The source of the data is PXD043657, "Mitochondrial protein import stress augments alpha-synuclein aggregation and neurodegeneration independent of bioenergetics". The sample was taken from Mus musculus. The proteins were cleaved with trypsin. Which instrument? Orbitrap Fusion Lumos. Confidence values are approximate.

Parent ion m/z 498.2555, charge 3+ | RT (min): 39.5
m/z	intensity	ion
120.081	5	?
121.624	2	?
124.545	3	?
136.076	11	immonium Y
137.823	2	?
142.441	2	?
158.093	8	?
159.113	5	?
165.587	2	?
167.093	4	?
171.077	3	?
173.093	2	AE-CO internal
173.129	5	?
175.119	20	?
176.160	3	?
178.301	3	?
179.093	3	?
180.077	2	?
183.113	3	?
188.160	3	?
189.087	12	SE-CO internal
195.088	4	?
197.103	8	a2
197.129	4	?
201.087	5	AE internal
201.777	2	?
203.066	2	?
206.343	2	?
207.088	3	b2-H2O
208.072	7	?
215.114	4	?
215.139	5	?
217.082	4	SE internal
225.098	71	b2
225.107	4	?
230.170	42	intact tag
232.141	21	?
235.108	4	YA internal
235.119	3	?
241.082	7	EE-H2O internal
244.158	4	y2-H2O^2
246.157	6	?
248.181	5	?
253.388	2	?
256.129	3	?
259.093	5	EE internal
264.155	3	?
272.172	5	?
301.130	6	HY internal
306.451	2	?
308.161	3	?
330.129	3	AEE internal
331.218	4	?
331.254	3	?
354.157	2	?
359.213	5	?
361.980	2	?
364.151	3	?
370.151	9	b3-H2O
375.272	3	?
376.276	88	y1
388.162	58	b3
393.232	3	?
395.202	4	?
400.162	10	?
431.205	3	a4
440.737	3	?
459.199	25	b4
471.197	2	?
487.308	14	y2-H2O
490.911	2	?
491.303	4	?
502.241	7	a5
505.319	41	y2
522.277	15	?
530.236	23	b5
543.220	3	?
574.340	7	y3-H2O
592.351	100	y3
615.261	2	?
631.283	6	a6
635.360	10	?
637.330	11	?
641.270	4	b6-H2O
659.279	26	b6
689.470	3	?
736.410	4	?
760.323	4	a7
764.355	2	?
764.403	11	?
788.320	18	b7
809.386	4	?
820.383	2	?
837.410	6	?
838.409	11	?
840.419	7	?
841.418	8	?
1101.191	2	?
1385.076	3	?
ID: SHYAAEEISEK(+229.16) 0.99
Molecular formula: C62[13C]4H102N15[15N]O23
Precursor error: +2.6 ppm
Explained intensity: 66%
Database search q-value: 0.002
Protein match: Spectrin beta chain (Sptbn2, Q68FG2)
Residues: 1977-1987
Organism: Mus musculus
Precursor neutral mass: 1491.745 Da
Order not fixed by the main ion series: S1-H2